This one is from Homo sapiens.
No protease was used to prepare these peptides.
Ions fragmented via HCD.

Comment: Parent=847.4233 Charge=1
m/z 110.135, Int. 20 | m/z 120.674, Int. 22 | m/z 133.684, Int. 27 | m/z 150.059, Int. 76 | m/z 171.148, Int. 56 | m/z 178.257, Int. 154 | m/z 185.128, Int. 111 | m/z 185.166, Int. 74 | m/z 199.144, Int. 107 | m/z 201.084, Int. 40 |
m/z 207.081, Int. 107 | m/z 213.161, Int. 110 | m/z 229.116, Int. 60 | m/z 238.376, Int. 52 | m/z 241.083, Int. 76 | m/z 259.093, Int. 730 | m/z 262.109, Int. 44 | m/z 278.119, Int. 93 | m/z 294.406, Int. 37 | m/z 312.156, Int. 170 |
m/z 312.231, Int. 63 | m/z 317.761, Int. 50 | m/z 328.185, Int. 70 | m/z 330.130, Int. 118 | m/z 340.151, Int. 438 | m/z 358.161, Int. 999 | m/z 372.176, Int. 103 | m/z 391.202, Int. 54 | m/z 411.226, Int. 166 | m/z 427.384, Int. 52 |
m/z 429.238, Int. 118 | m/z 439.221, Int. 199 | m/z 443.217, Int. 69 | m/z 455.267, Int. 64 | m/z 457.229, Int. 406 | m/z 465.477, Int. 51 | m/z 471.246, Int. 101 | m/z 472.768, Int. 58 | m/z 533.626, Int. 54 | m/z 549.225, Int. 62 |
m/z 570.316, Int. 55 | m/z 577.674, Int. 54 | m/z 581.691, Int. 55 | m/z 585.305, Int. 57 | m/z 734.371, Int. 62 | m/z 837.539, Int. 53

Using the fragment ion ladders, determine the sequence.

Precursor m/z = 847.4233, charge = 1+, neutral mass = 846.416 Da.

Start at 19.018 (water plus a proton) and follow the y series from the C-terminus:
y1 150.059: +131.041 = M
y2 207.081: +57.022 = G
y3 278.119: +71.038 = A
y4 391.202: +113.083 = L/I
Delta mass, final y ion to intact peptide (MH+): 456.22 = an open gap

The b series is read from the N-terminus and starts from a proton (1.007):
b2 259.093: +258.086 = a mass that would fit E + E
b3 358.161: +99.068 = V
b4 457.229: +99.068 = V
b5 570.316: +113.087 = L/I
Going from the last b ion to the whole peptide (MH+ minus water): 259.10 = a gap that may be C + R, or M + Q (this step gives no order)

Result: [258.086]VVLAGM, incomplete where a mass is shown. I and L are not distinguished.

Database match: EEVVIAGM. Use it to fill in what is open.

258.086 Da is EE, whose residues add up to 258.085.
Total: 846.416 Da calculated, 846.416 Da from the precursor.

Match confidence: very high, 99%
Assigned peaks: b3 = 358.161, b2 = 259.093, b4 = 457.229, b4-H2O = 439.221, a4 = 429.238, int. IA = 185.128, int. VI = 213.161, int. VV = 199.144, y2 = 207.081, y3 = 278.119, y1 = 150.059, int. VI-CO = 185.166, int. EVV = 328.185, int. VVI = 312.231, int. EV = 229.116, int. VV-CO = 171.148, b5 = 570.316, y4 = 391.202